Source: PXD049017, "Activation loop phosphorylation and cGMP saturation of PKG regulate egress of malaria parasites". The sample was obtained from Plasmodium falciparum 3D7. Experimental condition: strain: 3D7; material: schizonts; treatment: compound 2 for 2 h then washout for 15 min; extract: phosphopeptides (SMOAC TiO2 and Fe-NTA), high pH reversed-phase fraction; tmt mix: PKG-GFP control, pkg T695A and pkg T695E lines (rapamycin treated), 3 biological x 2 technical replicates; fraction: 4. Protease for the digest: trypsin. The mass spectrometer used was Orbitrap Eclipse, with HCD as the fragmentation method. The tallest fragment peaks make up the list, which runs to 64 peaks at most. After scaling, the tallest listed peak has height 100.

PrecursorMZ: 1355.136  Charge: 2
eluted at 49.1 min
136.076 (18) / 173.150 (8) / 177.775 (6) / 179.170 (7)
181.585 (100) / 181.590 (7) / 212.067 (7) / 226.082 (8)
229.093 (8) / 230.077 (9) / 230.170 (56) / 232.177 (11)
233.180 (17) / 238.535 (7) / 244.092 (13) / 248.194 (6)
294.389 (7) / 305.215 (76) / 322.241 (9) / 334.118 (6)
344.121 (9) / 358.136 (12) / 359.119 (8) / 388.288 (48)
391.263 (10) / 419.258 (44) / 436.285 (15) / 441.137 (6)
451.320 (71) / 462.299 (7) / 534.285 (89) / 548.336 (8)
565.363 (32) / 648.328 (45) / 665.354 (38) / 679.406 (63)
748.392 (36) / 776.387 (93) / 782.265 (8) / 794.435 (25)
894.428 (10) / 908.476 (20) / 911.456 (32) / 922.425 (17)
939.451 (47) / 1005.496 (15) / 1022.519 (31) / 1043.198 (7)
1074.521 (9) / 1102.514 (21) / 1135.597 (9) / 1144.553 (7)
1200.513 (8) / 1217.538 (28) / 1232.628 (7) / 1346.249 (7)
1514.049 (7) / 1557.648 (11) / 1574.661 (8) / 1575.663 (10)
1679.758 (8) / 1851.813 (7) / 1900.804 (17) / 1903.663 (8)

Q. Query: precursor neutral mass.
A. 2708.257 Da, calculated as (m/z − 1.00728) × 2.

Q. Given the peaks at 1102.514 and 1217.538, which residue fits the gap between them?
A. Subtraction gives 115.024, which matches the residue mass of aspartate (D) (115.027).

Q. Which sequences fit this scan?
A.
#1 [+304.2071]-NDNQYYDNENINNDNNK[+304.2071] 99%

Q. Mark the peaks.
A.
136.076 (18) imm. Y / 173.150 (8) unknown / 177.775 (6) unknown / 179.170 (7) unknown
181.585 (100) unknown / 181.590 (7) unknown / 212.067 (7) unknown / 226.082 (8) internal NE-H2O
229.093 (8) internal NN / 230.077 (9) internal DN / 230.170 (56) unknown / 232.177 (11) unknown
233.180 (17) unknown / 238.535 (7) unknown / 244.092 (13) internal NE / 248.194 (6) unknown
294.389 (7) unknown / 305.215 (76) tag ion / 322.241 (9) unknown / 334.118 (6) unknown
344.121 (9) internal NND / 358.136 (12) internal DNQ / 359.119 (8) internal DNE / 388.288 (48) unknown
391.263 (10) a1+ / 419.258 (44) b1+ / 436.285 (15) unknown / 441.137 (6) unknown
451.320 (71) y1+ / 462.299 (7) unknown / 534.285 (89) b2+ / 548.336 (8) y2-NH3+
565.363 (32) y2+ / 648.328 (45) b3+ / 665.354 (38) unknown / 679.406 (63) y3+
748.392 (36) a4+ / 776.387 (93) b4+ / 782.265 (8) unknown / 794.435 (25) y4+
894.428 (10) unknown / 908.476 (20) y5+ / 911.456 (32) a5+ / 922.425 (17) b5-NH3+
939.451 (47) b5+ / 1005.496 (15) y6-NH3+ / 1022.519 (31) y6+ / 1043.198 (7) unknown
1074.521 (9) a6+ / 1102.514 (21) b6+ / 1135.597 (9) y7+ / 1144.553 (7) unknown
1200.513 (8) b7-NH3+ / 1217.538 (28) b7+ / 1232.628 (7) y8-NH3+ / 1346.249 (7) unknown
1514.049 (7) unknown / 1557.648 (11) b10-NH3+ / 1574.661 (8) b10+ / 1575.663 (10) b10+ iso1
1679.758 (8) unknown / 1851.813 (7) unknown / 1900.804 (17) unknown / 1903.663 (8) unknown

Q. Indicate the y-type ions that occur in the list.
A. y1, y2, y3, y4, y5, y6 and y7.

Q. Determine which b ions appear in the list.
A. b1, b2, b3, b4, b5, b6, b7 and b10.

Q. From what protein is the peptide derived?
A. Repressor of RNA polymerase III transcription MAF1 (PF3D7_0416500, Q8I1S2), residues 128 to 144.

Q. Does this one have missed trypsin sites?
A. Zero missed sites.